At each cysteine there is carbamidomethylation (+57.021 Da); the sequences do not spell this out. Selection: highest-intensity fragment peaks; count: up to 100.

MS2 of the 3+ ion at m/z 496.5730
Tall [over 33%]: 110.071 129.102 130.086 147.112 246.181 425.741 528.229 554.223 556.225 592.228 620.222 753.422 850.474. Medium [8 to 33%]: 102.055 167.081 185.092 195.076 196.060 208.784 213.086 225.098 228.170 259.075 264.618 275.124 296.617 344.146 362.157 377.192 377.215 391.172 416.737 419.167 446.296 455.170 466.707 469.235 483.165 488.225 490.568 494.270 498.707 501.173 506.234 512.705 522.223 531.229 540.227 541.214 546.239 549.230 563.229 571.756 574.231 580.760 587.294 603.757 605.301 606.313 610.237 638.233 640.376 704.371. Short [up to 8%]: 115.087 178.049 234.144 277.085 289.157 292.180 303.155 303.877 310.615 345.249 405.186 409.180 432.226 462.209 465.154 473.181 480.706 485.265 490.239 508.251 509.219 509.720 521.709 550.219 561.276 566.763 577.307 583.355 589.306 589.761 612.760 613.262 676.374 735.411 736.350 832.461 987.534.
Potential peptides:
1. EM(ox)SHHPP(ox)GHTVVK	strong
Chemical formula: C63H98N20O20S
Mass error: -1.0 ppm
Backbone bonds with an ion: 10 of 12
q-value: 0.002
From protein: Sarcoplasmic reticulum histidine-rich calcium-binding protein (HRC, P23327)
Location: 460-472
Residues the ladder does not order: E1-M2, S3-H4
Peak annotations: y8++ at 425.741 | y1-H2O+ at 129.102 | y7+ at 753.422 | y8+ at 850.474 | y1+ at 147.112 | y1-NH3+ at 130.086 | imm(H) at 110.071 | b5-H2O+ at 620.222 | y2+ at 246.181 | b10-H2O++ at 563.229 | b4-H2O+ at 483.165 | y7++ at 377.215 | b5+ at 638.233 | b9-H2O++ at 512.705 | int. SHH-H2O at 344.146 | y11++ at 606.313 | a5+ at 610.237 | int. PP(ox)GHTV at 605.301 | precursor-H2O+++ at 490.568 | int. SH at 225.098 | int. SHH at 362.157 | y9++ at 494.270 | b2-H2O+ at 259.075 | a1+ at 102.055 | y4+ at 446.296 | y6+ at 640.376 | b4+ at 501.173 | int. HH at 275.124 | b5-CH4SO+ at 574.231 | b2-CH4SO+ at 213.086 | y2-H2O+ at 228.170 | y8-H2O++ at 416.737 | int. PP(ox)GHT at 506.234 | b11-H2O++ M+1 at 613.262 | y8-H2O+ at 832.461 | b5-H2O++ at 310.615 | b9++ at 521.709 | int. P(ox)GHTV at 508.251 | b11-H2O++ at 612.760 | y5+ at 583.355 | int. HPP(ox)G at 405.186 | y3+ at 345.249 | b2+ at 277.085 | a4+ at 473.181 | y9+ at 987.534 | y7-H2O+ at 735.411 | int. P(ox)GHT at 409.180 | y5++ at 292.180 | y9-H2O++ at 485.265

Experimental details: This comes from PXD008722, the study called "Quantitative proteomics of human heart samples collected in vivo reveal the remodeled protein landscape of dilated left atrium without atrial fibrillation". Sample species: Homo sapiens. Recorded for this sample: material: right atrium biopsy; clinical group: mitral valve regurgitation; fraction: 11. Proteolysis was carried out with trypsin. Precursors were fragmented using HCD; instrument: Q Exactive.